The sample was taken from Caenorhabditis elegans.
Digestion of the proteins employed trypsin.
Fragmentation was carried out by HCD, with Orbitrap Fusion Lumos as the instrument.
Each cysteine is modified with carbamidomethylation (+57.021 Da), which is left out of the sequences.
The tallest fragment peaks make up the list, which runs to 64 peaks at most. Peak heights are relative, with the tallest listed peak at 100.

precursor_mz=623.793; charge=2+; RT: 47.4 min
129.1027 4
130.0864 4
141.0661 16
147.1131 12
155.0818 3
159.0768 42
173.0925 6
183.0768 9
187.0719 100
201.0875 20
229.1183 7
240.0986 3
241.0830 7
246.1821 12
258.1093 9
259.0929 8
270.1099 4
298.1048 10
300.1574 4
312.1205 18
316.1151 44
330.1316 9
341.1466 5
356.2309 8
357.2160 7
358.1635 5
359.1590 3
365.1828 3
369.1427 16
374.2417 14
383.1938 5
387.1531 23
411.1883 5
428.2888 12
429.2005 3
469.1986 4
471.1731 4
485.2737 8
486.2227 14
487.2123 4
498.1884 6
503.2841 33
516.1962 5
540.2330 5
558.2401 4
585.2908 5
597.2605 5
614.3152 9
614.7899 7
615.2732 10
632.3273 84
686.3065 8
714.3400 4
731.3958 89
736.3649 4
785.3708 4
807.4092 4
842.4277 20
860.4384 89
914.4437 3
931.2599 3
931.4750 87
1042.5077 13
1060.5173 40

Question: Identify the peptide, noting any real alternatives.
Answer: GEEAEVEEQVK
Confidence: 0.99
Other candidates: none

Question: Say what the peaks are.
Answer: [(147.1131, "y1 +K"), (246.1821, "y2 +V"), (374.2417, "y3 +Q"), (503.2841, "y4 +E"), (632.3273, "y5 +E"), (731.3958, "y6 +V"), (860.4384, "y7 +E"), (931.4750, "y8 +A"), (1060.5173, "y9 +E"), (187.0719, "b2 +GE"), (316.1151, "b3 +E"), (387.1531, "b4 +A"), (516.1962, "b5 +E"), (129.1027, "y1-H2O"), (130.0864, "y1-NH3"), (356.2309, "y3-H2O"), (357.2160, "y3-NH3"), (485.2737, "y4-H2O"), (614.3152, "y5-H2O"), (842.4277, "y7-H2O"), (914.4437, "y8-NH3"), (1042.5077, "y9-H2O"), (298.1048, "b3-H2O"), (369.1427, "b4-H2O"), (498.1884, "b5-H2O"), (159.0768, "a2"), (359.1590, "a4"), (614.7899, "precursor-H2O++"), (173.0925, "internal EA-CO"), (183.0768, "internal EA-H2O"), (201.0875, "internal EA"), (229.1183, "internal EV"), (240.0986, "internal EQ-H2O"), (241.0830, "internal EE-H2O"), (258.1093, "internal EQ"), (259.0929, "internal EE"), (300.1574, "internal AEV"), (312.1205, "internal EEA-H2O"), (330.1316, "internal EEA"), (358.1635, "internal EVE"), (429.2005, "internal EAEV"), (486.2227, "internal VEEQ")]

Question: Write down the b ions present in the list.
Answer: b2, b3, b4 and b5.